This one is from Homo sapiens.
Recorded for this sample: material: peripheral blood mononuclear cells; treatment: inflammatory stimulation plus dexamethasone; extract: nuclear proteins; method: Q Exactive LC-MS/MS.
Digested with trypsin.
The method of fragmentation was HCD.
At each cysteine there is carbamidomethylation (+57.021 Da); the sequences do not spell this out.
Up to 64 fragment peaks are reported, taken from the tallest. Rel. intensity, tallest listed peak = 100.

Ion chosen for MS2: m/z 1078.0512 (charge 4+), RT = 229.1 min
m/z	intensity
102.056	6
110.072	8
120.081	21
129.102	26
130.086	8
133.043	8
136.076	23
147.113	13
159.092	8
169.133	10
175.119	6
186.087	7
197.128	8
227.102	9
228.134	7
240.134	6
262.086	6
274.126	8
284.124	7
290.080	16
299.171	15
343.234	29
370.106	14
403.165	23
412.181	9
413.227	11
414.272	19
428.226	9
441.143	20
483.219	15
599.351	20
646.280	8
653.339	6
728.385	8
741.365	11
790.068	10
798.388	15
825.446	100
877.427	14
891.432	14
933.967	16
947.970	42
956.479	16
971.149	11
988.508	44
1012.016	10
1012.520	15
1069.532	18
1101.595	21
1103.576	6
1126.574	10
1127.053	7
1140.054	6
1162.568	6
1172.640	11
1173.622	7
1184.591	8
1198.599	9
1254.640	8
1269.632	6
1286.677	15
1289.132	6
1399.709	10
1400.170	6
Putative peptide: DVGRPQPGRENFQNWLKDGTVLCELINALYPEGQAPVK (99%)
PTMs: only the fixed ones
Bonds covered: 18 of 37
Protein: Transgelin-2 (TAGLN2, P37802)
Location: 41-78
Measured neutral mass: 4308.176 Da
Peaks accounted for: 147.11 y(1), 343.23 y(3), 414.27 y(4), 599.35 y(6), 825.45 y(8), 413.23 y(8)++, 988.51 y(9), 1101.60 y(10), 1172.64 y(11), 1286.68 y(12), 428.23 b(4), 653.34 b(6), 741.37 b(13)++, 798.39 b(14)++, 891.43 b(15)++, 947.97 b(16)++, 1012.02 b(17)++, 1069.53 b(18)++, 1254.64 b(22)++, 129.10 y(1)-H2O, 130.09 y(1)-NH3, 1140.05 b(20)-NH3++, 169.13 internal PV-CO, 186.09 internal NA, 197.13 internal PV, 227.10 internal PE, 228.13 internal IN, 262.09 internal CE-CO, 284.12 internal PEG, 290.08 internal CE, 299.17 internal INA, 403.17 internal LCE, 412.18 internal PEGQ, 483.22 internal PEGQA, 102.06 imm(E), 120.08 imm(F), 133.04 imm(C(cam)), 136.08 imm(Y), 159.09 imm(W), 1012.52 b(17)++ isotope